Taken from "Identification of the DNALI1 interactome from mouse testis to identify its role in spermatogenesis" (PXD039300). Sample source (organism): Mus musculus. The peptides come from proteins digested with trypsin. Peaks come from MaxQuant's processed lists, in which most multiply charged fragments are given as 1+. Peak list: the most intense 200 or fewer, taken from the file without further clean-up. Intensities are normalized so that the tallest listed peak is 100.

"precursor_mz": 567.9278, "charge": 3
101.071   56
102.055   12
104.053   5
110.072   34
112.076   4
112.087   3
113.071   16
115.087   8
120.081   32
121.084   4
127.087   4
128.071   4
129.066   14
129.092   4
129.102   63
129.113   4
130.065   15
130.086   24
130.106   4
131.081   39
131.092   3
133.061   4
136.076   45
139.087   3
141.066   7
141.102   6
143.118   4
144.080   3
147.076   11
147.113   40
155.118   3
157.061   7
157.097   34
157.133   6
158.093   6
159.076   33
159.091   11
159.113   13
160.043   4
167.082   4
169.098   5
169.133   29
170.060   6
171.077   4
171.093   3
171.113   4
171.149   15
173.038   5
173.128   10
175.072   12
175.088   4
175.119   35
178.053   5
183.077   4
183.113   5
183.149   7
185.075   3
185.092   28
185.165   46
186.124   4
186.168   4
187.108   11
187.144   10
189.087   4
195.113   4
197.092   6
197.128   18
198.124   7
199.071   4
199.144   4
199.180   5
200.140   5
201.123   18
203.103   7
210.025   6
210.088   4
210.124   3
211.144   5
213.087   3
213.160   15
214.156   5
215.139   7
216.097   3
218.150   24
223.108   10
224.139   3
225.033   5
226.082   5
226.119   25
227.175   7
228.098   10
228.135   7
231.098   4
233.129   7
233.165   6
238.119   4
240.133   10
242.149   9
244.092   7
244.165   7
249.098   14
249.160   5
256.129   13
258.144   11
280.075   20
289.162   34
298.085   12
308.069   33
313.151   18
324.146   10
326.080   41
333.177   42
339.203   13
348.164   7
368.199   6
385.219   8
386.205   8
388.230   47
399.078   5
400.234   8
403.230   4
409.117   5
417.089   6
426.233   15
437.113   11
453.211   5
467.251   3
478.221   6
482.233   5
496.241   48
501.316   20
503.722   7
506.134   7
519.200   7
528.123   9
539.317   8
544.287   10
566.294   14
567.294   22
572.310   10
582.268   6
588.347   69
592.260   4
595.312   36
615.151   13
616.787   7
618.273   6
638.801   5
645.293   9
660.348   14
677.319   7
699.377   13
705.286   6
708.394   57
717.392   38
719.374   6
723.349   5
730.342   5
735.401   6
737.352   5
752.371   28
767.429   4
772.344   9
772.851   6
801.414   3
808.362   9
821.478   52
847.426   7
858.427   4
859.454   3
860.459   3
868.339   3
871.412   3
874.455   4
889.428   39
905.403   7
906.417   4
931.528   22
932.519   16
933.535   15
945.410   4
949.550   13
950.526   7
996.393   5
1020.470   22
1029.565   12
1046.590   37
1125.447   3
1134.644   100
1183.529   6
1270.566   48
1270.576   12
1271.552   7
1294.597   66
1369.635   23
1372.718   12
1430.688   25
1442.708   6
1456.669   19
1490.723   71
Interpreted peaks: 147.113 y1 +K; 403.230 y3 +QQ; 566.294 y4 +Y; 752.371 y5 +W; 889.428 y6 +H; 1020.470 y7 +M; 1183.529 y8 +Y; 1270.566 y9 +S; 1369.635 y10 +V; 1456.669 y11 +S; 159.076 b2 +AS; 129.102 y1-18; 130.086 y1-17; 258.144 y2-17; 385.219 y3-18; 386.205 y3-17; 141.066 b2-18; 228.098 b3-18; 131.081 a2; 519.200 internal SYMH; 101.071 immonium Q; 104.053 immonium M; 110.072 immonium H; 136.076 immonium Y; 159.091 immonium W; 131.092 y1-17 isotope
ID: ASSSVSYMHWYQQK (99%)
Modified residues: none
Theoretical neutral mass: 1700.7617 Da
Mass error: -0.1 ppm
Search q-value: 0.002
Neutral mass: 1700.762 Da